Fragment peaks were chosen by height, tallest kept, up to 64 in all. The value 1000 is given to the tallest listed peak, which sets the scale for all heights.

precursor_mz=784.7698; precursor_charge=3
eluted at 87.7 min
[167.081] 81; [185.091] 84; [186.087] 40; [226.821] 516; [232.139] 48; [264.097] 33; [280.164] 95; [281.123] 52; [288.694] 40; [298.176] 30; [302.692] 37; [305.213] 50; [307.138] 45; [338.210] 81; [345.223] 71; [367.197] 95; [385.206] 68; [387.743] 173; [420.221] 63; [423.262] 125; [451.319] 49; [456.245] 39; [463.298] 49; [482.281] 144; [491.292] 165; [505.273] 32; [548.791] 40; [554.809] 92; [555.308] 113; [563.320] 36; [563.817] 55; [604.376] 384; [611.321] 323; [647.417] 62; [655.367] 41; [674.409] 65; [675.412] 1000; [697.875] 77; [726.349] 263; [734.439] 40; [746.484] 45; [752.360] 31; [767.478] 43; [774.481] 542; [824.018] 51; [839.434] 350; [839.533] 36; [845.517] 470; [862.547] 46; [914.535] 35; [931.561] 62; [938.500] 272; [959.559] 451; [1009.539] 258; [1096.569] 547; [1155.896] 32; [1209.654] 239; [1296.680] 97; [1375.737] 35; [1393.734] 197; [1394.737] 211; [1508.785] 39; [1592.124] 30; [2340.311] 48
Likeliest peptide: [+304.2071]-WLAVANPSLSAVLDEHLGR (99%)
Chemical formula: C100[13C]7H171N27[15N]2O30
Monoisotopic mass: 2351.2922 Da
Matched intensity: 77%
Bonds covered: 17 of 18
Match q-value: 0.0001
Precursor neutral mass: 2351.288 Da
Fragment ions:
232.14,y2
345.22,y3
482.28,y4
611.32,y5
726.35,y6
839.43,y7
420.22,y7(2+)
938.50,y8
1009.54,y9
505.27,y9(2+)
1096.57,y10
548.79,y10(2+)
1209.65,y11
1296.68,y12
1393.73,y13
491.29,b1
604.38,b2
675.41,b3
774.48,b4
845.52,b5
959.56,b6
1375.74,y13-18
463.30,a1
647.42,a3
746.48,a4
931.56,a6
167.08,internal PS-18
185.09,internal PS
186.09,internal AN
280.16,internal PSL-18
298.18,internal PSL
385.21,internal PSLS
456.25,internal PSLSA
555.31,internal PSLSAV
305.21,cleaved tag
1394.74,y13 isotope

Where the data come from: The protease here was trypsin. These spectra were measured on Orbitrap Fusion Lumos.